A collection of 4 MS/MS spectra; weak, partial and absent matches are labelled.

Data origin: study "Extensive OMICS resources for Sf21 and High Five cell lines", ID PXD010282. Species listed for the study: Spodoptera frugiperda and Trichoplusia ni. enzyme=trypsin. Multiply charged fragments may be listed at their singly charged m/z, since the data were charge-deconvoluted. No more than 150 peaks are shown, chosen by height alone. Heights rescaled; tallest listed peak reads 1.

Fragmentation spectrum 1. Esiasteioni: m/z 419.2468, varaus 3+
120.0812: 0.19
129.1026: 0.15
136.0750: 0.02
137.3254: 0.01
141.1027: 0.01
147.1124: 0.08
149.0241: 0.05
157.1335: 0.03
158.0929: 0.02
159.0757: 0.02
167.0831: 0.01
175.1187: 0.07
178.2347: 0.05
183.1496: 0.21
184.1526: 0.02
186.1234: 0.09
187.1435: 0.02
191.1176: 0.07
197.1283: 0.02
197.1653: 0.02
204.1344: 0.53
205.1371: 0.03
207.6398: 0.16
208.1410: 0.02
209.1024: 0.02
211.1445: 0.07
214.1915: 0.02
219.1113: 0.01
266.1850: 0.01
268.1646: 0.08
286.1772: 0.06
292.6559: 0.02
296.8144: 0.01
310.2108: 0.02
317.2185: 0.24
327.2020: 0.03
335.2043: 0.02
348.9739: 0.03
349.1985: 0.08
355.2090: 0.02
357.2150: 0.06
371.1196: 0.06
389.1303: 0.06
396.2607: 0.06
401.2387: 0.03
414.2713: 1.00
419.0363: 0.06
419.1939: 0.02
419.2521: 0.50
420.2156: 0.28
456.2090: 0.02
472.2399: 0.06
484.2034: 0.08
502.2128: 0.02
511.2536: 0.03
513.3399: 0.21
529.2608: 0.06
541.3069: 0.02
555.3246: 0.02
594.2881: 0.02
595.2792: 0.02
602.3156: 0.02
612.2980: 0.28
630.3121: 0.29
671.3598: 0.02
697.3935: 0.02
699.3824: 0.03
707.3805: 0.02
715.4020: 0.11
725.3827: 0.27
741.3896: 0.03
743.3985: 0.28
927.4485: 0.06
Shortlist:
1. KLDDGTIVPLGK (very high, 99%)
Theoretical neutral mass: 1254.7184 Da; Order not fixed by the main ion series: K1-D3
Marked peaks: {"129.1026": "y1-H2O", "147.1124": "y1", "159.0757": "int(GT)", "183.1496": "int(PL-CO)", "184.1526": "int(PL-CO) isotope", "186.1234": "y2-H2O", "197.1283": "int(VP)", "204.1344": "y2", "205.1371": "y2 isotope", "207.6398": "y4++", "208.1410": "y4++ isotope", "211.1445": "int(PL)", "214.1915": "a2", "268.1646": "int(PLG)", "310.2108": "int(IVP)", "317.2185": "y3", "357.2150": "b3", "389.1303": "int(DDGT)", "396.2607": "y4-H2O", "414.2713": "y4", "472.2399": "b4", "511.2536": "b5-H2O", "513.3399": "y5", "529.2608": "b5", "602.3156": "a6", "612.2980": "b6-H2O", "630.3121": "b6", "715.4020": "a7", "725.3827": "b7-H2O", "743.3985": "b7"}

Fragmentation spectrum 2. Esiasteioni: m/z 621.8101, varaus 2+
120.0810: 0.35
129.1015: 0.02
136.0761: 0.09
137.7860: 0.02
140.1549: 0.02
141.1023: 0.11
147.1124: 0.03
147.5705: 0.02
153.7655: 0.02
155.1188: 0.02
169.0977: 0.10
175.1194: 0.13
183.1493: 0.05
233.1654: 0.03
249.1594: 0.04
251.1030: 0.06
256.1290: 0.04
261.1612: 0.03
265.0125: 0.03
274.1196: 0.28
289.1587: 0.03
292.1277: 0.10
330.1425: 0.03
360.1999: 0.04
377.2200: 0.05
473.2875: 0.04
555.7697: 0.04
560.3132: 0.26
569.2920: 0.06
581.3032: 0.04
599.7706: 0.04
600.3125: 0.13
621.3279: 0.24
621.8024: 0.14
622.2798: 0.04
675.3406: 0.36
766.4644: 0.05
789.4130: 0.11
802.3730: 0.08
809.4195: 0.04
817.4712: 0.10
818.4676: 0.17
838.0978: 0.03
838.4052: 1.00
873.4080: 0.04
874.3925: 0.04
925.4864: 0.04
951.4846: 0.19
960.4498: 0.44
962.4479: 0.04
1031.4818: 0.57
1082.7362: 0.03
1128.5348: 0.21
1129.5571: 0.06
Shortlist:
1. GSFLYN(+0.98)SIANR (very high, 99%)
Theoretical neutral mass: 1241.6041 Da; Order not fixed by the main ion series: G1-F3
Marked peaks: {"120.0810": "immonium F", "136.0761": "immonium Y", "175.1194": "y1", "233.1654": "int(FL-CO)", "261.1612": "int(FL)", "274.1196": "b3-H2O", "289.1587": "y2", "292.1277": "b3", "360.1999": "y3", "473.2875": "y4", "560.3132": "y5", "675.3406": "y6", "838.4052": "y7", "951.4846": "y8"}

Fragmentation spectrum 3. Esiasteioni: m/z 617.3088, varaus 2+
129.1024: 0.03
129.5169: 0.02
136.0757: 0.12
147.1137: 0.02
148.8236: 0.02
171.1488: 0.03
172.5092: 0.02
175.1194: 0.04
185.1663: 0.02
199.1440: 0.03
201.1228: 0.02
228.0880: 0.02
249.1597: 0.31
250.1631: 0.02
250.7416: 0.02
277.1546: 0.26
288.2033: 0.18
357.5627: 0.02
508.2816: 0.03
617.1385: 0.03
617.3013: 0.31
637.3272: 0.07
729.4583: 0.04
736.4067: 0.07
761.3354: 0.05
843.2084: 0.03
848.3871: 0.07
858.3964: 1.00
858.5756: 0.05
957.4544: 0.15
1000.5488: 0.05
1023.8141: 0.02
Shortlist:
1. YIVPN(+0.98)ENDIR (low, 60%)
2. YIVPNEN(+0.98)DIR (low, 40%)
Positional isomers that this scan does not fully resolve.
Marked peaks, assuming the first: {"136.0757": "immonium Y", "175.1194": "y1", "249.1597": "a2", "250.1631": "a2 isotope", "277.1546": "b2", "288.2033": "y2", "761.3354": "y6", "858.3964": "y7", "957.4544": "y8"}

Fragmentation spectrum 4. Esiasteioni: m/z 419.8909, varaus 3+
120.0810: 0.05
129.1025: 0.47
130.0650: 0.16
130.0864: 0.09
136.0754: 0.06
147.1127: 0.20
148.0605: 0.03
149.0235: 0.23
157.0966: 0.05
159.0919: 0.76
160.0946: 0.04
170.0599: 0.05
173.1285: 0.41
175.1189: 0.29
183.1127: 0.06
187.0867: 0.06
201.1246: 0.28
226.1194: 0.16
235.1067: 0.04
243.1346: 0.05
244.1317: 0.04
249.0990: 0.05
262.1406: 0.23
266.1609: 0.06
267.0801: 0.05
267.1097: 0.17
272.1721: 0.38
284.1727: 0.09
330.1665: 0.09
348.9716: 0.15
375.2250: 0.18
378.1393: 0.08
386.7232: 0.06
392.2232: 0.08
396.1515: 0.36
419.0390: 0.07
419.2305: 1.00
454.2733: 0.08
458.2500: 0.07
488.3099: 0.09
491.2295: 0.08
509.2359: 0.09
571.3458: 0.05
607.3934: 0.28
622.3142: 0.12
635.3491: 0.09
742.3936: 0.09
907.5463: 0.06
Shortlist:
1. EHELIM(+15.99)LLDK selected as M+1 (very high, 99%)
Theoretical neutral mass: 1255.6482 Da; Order not fixed by the main ion series: E1-H2
Marked peaks: {"129.1025": "y1-H2O", "130.0864": "y1-NH3", "147.1127": "y1", "244.1317": "y2-H2O", "249.0990": "b2-H2O", "262.1406": "y2", "267.1097": "b2", "375.2250": "y3", "378.1393": "b3-H2O", "396.1515": "b3", "488.3099": "y4", "491.2295": "b4-H2O", "509.2359": "b4", "571.3458": "y5-CH4SO", "622.3142": "b5", "635.3491": "y5"}